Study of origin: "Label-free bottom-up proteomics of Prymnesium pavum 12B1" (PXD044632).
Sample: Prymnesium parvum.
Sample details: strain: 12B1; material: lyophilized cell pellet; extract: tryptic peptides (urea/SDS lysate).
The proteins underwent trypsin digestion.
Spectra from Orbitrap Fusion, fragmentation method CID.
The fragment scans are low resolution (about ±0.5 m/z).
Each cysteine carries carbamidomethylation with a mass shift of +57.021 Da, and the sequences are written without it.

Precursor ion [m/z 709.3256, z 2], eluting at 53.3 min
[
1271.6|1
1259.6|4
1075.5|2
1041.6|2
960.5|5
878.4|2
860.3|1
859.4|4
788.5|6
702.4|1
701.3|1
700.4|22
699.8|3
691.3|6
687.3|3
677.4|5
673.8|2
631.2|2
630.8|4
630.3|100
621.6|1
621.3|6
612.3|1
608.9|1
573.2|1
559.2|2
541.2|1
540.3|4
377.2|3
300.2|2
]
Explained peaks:
| m/z | ion |
|---|---|
| 377.2 | y3 |
| 540.3 | y4 |
| 687.3 | y5 |
| 788.5 | y6 |
| 859.4 | y7 |
| 960.5 | y8 |
| 1075.5 | y9 |
| 1259.6 | y11 |
| 673.8 | y12^2+ |
| 630.3 | b7 |
| 878.4 | b9 |
| 1271.6 | b12 |
| 621.3 | y11-18^2+ |
| 612.3 | b7-18 |
| 700.4 | parent-18^2+ |
| 860.3 | y7 isotope |
Possible peptides:
1) ASPSDTATFYTEK (prob. 99%)
Share of listed intensity explained: 84%
Backbone bonds with an ion: 10 of 12
Source protein: EF-hand domain-containing protein (AB1Y20_013672, A0AB34IHZ3)
Location: 26-38
Cleavage: one end was not made by the enzyme
Order taken from the database: P3-S4, T11-E12